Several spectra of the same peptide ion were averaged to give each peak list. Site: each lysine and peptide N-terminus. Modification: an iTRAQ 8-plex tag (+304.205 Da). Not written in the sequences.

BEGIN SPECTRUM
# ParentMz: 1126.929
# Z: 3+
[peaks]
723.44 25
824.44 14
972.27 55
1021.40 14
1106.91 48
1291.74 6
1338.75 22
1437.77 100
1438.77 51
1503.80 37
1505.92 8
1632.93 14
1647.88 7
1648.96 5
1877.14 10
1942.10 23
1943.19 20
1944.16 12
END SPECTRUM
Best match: YAAISQDN[Deamidated]GLVPIVEPEILLDGDHPIER
Probability correct: 0.50
Also possible: YAAISQ[Deamidated]DNGLVPIVEPEILLDGDHPIER - 0.10
Peaks accounted for (first sequence): 1437.77 (b11); 1438.77 (b11 13C); 1503.80 (y13); 723.44 (b4); 1942.10 (y17); 1338.75 (b10); 1943.19 (y17 13C); 1021.40 (y18++); 824.44 (b13++); 1632.93 (y14); 1647.88 (b13); 1648.96 (b13 13C)

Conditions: The sample derives from Arabidopsis thaliana. Dissociation method: CID. Fragment masses are of low resolution, good to about 0.5 m/z.